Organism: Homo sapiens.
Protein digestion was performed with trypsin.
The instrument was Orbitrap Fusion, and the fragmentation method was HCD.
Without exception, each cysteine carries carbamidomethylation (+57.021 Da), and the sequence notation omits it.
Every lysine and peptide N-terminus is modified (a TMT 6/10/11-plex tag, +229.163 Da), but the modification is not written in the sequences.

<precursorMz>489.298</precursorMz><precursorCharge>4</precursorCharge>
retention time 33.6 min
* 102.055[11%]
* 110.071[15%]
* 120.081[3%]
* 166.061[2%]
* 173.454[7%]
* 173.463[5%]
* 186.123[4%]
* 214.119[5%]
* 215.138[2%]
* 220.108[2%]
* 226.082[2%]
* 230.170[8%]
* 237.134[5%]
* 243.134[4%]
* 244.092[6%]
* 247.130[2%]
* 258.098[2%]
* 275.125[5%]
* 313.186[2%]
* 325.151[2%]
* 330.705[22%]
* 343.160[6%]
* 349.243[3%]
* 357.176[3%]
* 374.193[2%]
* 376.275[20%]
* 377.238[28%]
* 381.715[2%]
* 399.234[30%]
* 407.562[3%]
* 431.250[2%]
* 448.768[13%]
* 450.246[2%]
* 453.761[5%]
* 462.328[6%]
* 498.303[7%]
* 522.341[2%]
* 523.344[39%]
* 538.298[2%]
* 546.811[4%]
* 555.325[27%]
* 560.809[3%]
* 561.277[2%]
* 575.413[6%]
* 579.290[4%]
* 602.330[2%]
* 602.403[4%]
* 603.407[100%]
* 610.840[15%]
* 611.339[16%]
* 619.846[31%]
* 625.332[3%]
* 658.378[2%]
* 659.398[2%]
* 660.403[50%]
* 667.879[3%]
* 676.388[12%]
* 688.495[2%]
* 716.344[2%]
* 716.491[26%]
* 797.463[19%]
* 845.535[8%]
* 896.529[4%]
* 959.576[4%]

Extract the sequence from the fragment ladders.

For the precursor at m/z 489.298 in charge state 4+, the neutral mass is 1953.163 Da.

We read the y series from the C-terminus, starting from water plus a proton (19.018):
y1 376.275: +357.257 = K(+229.16)
y2 523.344: +147.069 = F
y3 660.403: +137.059 = H
y4 797.463: +137.060 = H
y5 896.529: +99.066 = V
Spacing between the final y ion and MH+: 1057.64 = an unread stretch

With a proton (1.007) as the starting point, the b ladder from the N-terminus reads:
b1 377.238: +376.231 = F with the terminal +229.16
b3 603.407: +226.169 = maybe L/I + L/I
b4 716.491: +113.084 = L/I
b5 845.535: +129.044 = E
b6 959.576: +114.041 = N

Joining the ladders at b 959.576 and y 896.529: 99.07 = V

Reading, N- to C-terminus: F[226.169]LENVVHHFK (unresolved stretches are given as masses). Leu and Ile weigh the same, so both are written L.

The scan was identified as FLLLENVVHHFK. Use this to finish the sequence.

Gap 226.169 -> LL (226.168)
Peptide mass: 1953.161 Da (calculated).

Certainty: 99%
Assigned peaks: y(1) +K (376.275) | y(2) +F (523.344) | y(3) +H (660.403) | y(3) 2+ (330.705) | y(4) +H (797.463) | y(4) 2+ (399.234) | y(5) +V (896.529) | y(5) 2+ (448.768) | y(6) 2+ +V (498.303) | y(7) 2+ +N (555.325) | y(8) 2+ +E (619.846) | y(9) 2+ +L (676.388) | b(1) +F (377.238) | b(3) +LL (603.407) | b(4) +L (716.491) | b(5) +E (845.535) | b(6) +N (959.576) | y(7)-NH3 2+ (546.811) | y(8)-H2O 2+ (610.840) | y(8)-NH3 2+ (611.339) | y(9)-NH3 2+ (667.879) | a(1) (349.243) | a(2) (462.328) | a(3) (575.413) | a(4) (688.495) | internal NV-CO (186.123) | internal NV (214.119) | internal LE-CO (215.138) | internal EN-H2O (226.082) | internal VH (237.134) | internal LE (243.134) | internal EN (244.092) | internal HH-CO (247.130) | internal HH (275.125) | internal NVV (313.186) | internal ENV-H2O (325.151) | internal ENV (343.160) | internal LEN (357.176) | internal VHH (374.193) | internal NVVH (450.246) | Imm-E (102.055) | Imm-H (110.071) | Imm-F (120.081) | whole tag (230.170)